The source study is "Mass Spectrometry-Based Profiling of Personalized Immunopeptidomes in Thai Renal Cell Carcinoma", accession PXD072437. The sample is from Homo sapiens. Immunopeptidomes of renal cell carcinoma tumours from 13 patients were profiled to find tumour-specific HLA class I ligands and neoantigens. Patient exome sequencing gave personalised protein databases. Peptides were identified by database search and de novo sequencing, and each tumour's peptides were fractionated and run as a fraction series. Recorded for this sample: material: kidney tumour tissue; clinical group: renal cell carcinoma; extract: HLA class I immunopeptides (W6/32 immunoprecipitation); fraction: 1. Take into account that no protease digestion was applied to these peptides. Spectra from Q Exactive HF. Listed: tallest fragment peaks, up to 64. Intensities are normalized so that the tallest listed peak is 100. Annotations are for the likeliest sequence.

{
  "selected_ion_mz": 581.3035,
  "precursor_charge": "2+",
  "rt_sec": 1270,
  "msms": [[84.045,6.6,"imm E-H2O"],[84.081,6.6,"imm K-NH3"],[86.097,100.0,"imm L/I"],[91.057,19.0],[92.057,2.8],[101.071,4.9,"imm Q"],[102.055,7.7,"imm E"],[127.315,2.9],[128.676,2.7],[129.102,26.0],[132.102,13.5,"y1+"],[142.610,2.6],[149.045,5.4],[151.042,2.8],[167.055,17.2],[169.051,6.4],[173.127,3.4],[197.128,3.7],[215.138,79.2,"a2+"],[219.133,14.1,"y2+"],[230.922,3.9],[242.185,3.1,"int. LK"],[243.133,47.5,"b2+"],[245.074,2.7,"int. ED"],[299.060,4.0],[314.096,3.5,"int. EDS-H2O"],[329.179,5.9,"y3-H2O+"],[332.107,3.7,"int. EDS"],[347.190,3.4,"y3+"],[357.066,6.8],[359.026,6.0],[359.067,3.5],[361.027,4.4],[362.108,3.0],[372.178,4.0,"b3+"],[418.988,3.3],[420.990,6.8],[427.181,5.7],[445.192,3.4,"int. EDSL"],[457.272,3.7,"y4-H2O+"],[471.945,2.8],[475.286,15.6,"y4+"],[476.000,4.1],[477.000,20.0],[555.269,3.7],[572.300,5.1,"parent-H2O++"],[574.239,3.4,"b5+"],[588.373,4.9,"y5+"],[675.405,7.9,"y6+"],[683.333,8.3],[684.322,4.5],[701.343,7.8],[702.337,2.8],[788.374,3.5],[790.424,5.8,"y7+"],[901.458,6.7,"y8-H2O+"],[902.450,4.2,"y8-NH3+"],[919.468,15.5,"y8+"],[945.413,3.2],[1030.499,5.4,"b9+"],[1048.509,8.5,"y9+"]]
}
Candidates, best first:
1) LEEDSLKQSL [99%]
Theoretical neutral mass: 1160.5925 Da; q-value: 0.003; From protein: Protein prune homolog 2 (PRUNE2, Q8WUY3); Protein positions: 2380-2389; Protein's organism: Homo sapiens